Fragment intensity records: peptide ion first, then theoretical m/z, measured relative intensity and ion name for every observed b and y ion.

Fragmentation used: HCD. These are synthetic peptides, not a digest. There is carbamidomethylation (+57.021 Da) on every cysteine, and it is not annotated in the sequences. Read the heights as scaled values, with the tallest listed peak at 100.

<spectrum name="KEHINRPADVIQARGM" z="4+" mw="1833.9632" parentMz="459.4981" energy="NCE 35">
<productMz>150.058 207.080 258.145 338.184 354.521 363.181 389.720 395.204 434.218 438.246 473.764 508.288 526.616 531.278 562.277 580.812 607.327 637.354 664.349 675.361 778.432 1061.549 1160.617</productMz>
<RelativeIntensity>2.5 0.8 1.5 1.3 7.7 3.4 1.2 4.5 28.5 1.6 1.4 1.7 0.4 100.0 62.2 42.1 0.7 4.4 1.3 3.5 1.0 1.6 0.6</RelativeIntensity>
<assignment>"y(1)" "y(2)" "b(2)" "y(6)^2" "b(9)^3" "y(3)" "b(6)^2" "b(3)" "y(4)" "b(7)^2" "b(8)^2" "b(4)" "y(14)^3" "b(9)^2" "y(5)" "b(10)^2" "y(11)^2" "b(11)^2" "y(12)^2" "y(6)" "b(6)" "b(9)" "b(10)"</assignment>
</spectrum>

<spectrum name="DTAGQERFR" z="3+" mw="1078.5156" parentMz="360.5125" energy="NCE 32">
<productMz>175.119 217.082 239.648 304.169 322.187 368.198 379.675 396.709 432.228 482.752 758.343</productMz>
<RelativeIntensity>37.7 8.2 10.4 6.0 13.0 8.1 8.7 63.8 100.0 6.4 5.7</RelativeIntensity>
<assignment>"y(1)" "b(2)" "y(3)^2" "y(4)^2" "y(2)" "y(5)^2" "b(7)^2" "y(6)^2" "y(7)^2" "y(8)^2" "b(7)"</assignment>
</spectrum>

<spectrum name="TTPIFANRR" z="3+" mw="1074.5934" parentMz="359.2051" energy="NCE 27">
<productMz>175.119 203.103 332.188 388.730 437.256 487.780 516.300 663.369 776.453</productMz>
<RelativeIntensity>4.1 10.3 15.9 23.5 100.0 3.2 1.7 5.5 1.3</RelativeIntensity>
<assignment>"y(1)" "b(2)" "y(5)^2" "y(6)^2" "y(7)^2" "y(8)^2" "y(4)" "y(5)" "y(6)"</assignment>
</spectrum>